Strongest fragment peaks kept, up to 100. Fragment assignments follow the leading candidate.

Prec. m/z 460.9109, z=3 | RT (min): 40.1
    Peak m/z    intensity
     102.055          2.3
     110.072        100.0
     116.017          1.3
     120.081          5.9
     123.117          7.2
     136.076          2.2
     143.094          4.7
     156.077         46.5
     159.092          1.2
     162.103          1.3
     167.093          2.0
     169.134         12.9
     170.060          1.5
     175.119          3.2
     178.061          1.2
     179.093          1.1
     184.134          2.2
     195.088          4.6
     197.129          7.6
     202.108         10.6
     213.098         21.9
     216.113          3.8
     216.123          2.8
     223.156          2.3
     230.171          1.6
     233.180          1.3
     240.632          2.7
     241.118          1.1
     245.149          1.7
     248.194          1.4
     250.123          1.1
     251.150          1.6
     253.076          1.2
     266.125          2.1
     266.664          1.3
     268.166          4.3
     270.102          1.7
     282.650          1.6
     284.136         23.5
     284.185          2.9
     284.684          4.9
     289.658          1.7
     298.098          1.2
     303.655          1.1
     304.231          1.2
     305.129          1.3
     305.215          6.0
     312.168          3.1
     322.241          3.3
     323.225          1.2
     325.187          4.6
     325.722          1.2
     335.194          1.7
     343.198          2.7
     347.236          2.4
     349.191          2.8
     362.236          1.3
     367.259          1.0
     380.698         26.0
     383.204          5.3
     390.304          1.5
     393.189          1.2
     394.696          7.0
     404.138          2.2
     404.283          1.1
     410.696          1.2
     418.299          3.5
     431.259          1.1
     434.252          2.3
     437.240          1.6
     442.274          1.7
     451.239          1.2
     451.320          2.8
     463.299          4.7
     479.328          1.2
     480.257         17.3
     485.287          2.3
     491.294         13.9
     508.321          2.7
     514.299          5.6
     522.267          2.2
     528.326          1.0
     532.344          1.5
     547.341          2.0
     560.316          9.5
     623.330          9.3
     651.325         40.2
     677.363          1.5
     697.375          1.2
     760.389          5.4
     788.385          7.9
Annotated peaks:
| m/z | ion |
|---|---|
| 156.077 | y1 +H |
| 213.098 | y2 +G |
| 284.136 | y3 +A |
| 383.204 | y4 +V |
| 480.257 | y5 +P |
| 240.632 | y5 2+ |
| 491.294 | b1 +(+304.21)-W |
| 651.325 | b2 +C(+57.02) |
| 788.385 | b3 +H |
| 394.696 | b3 2+ |
| 451.239 | b4 2+ +I |
| 195.088 | y2-H2O |
| 266.125 | y3-H2O |
| 463.299 | a1 |
| 623.330 | a2 |
| 760.389 | a3 |
| 169.134 | PV-CO internal |
| 197.129 | PV internal |
| 223.156 | HI-CO internal |
| 251.150 | HI internal |
| 268.166 | PVA internal |
| 270.102 | C(+57.02)H-CO internal |
| 298.098 | C(+57.02)H internal |
| 325.187 | PVAG internal |
| 110.072 | H immonium |
| 159.092 | W immonium |
| 305.215 | intact tag |
Best candidate: (+304.21)-WC(+57.02)HIPVAGH, probability 0.99
Mods: a TMTpro tag on the N-terminus and carbamidomethylation on C2
Molecular formula: C57[13C]7H94N16[15N]2O14S
Monoisotopic mass: 1379.7093 Da
Mass error: +1.1 ppm
Matched intensity: 67%
Protein match: Diphthine methyltransferase (DPH7, Q9BTV6)
Location: 96-104
Taxon: Homo sapiens
Termini: one end was not made by the enzyme

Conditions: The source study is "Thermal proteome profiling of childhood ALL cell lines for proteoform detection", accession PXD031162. organism=Homo sapiens. Sample conditions: material: cells; health: childhood B cell precursor acute lymphoblastic leukemia; extract: soluble protein after heat treatment; fraction: 55. Digestion: trypsin. These are HCD spectra acquired on Q Exactive HF.